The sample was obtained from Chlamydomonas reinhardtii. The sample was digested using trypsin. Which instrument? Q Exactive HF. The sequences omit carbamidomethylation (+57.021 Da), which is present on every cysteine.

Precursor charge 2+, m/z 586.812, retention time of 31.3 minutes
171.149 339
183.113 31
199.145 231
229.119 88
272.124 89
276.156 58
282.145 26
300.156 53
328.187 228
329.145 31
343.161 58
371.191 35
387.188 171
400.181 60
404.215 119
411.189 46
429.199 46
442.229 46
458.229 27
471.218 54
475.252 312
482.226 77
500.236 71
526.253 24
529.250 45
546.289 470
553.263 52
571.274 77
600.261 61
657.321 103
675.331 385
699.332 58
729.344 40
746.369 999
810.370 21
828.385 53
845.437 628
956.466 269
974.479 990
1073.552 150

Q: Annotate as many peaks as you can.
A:
| m/z | ion |
|---|---|
| 276.156 | y2 |
| 404.215 | y3 |
| 475.252 | y4 |
| 546.289 | y5 |
| 675.331 | y6 |
| 746.369 | y7 |
| 845.437 | y8 |
| 974.479 | y9 |
| 1073.552 | y10 |
| 199.145 | b2 |
| 328.187 | b3 |
| 387.188 | y3-17 |
| 458.229 | y4-17 |
| 657.321 | y6-18 |
| 729.344 | y7-17 |
| 956.466 | y9-18 |
| 171.149 | a2 |
| 229.119 | internal-VE |
| 272.124 | internal-AEA |
| 282.145 | internal-EVA-18 |
| 300.156 | internal-EVA |
| 329.145 | internal-AQE |
| 343.161 | internal-AEAA |
| 371.191 | internal-VAEA |
| 400.181 | internal-EAAQ |
| 429.199 | internal-EVAE |

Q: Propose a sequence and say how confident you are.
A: VVEVAEAAQEK
Match probability: 0.99

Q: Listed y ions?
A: y2, y3, y4, y5, y6, y7, y8, y9 and y10.